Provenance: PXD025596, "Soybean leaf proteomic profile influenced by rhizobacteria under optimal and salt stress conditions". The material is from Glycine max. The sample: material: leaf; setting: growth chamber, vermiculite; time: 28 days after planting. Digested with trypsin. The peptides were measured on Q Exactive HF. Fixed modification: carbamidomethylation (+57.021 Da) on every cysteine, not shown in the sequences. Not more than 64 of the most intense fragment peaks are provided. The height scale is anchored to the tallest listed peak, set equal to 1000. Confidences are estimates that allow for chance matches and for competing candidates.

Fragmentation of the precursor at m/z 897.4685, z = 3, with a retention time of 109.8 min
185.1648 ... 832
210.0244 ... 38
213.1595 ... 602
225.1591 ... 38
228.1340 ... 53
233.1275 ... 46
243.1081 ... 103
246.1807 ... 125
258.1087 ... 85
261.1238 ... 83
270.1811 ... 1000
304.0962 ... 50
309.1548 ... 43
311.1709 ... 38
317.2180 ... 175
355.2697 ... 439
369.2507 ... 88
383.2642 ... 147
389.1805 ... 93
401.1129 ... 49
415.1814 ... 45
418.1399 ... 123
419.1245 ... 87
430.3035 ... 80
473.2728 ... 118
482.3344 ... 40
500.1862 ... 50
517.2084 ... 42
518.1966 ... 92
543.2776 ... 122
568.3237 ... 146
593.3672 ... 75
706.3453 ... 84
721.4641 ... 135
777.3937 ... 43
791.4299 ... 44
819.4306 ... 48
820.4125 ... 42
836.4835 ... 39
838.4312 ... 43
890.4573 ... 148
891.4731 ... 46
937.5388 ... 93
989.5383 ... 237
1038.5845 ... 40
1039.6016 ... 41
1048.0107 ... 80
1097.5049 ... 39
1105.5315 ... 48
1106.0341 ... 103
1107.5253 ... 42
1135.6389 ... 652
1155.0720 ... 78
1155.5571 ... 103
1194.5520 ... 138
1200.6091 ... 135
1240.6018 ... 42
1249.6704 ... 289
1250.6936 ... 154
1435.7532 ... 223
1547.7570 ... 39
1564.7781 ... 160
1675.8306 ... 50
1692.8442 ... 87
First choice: LVGIVNGMDVQEWNPTTDKYIAVK (secure)
Modifications: none | Elemental formula: C121H192N30O37S | Calculated mass: 2689.3785 Da | Mass error: +1.9 ppm | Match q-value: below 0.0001 | Stretches of unproven order: L1-V2, G7-V10, V23-K24
Identified fragments:
185.1648 ... 832 <a2>
210.0244 ... 38 <?>
213.1595 ... 602 <b2>
225.1591 ... 38 <?>
228.1340 ... 53 <internal VQ>
233.1275 ... 46 <?>
243.1081 ... 103 <?>
246.1807 ... 125 <y2>
258.1087 ... 85 <internal QE>
261.1238 ... 83 <?>
270.1811 ... 1000 <b3>
304.0962 ... 50 <internal GMD>
309.1548 ... 43 <?>
311.1709 ... 38 <?>
317.2180 ... 175 <y3>
355.2697 ... 439 <a4>
369.2507 ... 88 <internal VGIV>
383.2642 ... 147 <b4>
389.1805 ... 93 <?>
401.1129 ... 49 <?>
415.1814 ... 45 <internal PTTD>
418.1399 ... 123 <internal NGMD>
419.1245 ... 87 <?>
430.3035 ... 80 <y4>
473.2728 ... 118 <?>
482.3344 ... 40 <b5>
500.1862 ... 50 <?>
517.2084 ... 42 <?>
518.1966 ... 92 <?>
543.2776 ... 122 <internal PTTDK>
568.3237 ... 146 <y10++>
593.3672 ... 75 <y5>
706.3453 ... 84 <?>
721.4641 ... 135 <y6>
777.3937 ... 43 <?>
791.4299 ... 44 <?>
819.4306 ... 48 <?>
820.4125 ... 42 <?>
836.4835 ... 39 <y7>
838.4312 ... 43 <y14-NH3++>
890.4573 ... 148 <?>
891.4731 ... 46 <prec-H2O+++>
937.5388 ... 93 <y8>
989.5383 ... 237 <?>
1038.5845 ... 40 <y9>
1039.6016 ... 41 <?>
1048.0107 ... 80 <y18++>
1097.5049 ... 39 <?>
1105.5315 ... 48 <?>
1106.0341 ... 103 <?>
1107.5253 ... 42 <?>
1135.6389 ... 652 <y10>
1155.0720 ... 78 <?>
1155.5571 ... 103 <?>
1194.5520 ... 138 <?>
1200.6091 ... 135 <?>
1240.6018 ... 42 <?>
1249.6704 ... 289 <y11>
1250.6936 ... 154 <?>
1435.7532 ... 223 <y12>
1547.7570 ... 39 <y13-NH3>
1564.7781 ... 160 <y13>
1675.8306 ... 50 <y14-NH3>
1692.8442 ... 87 <y14>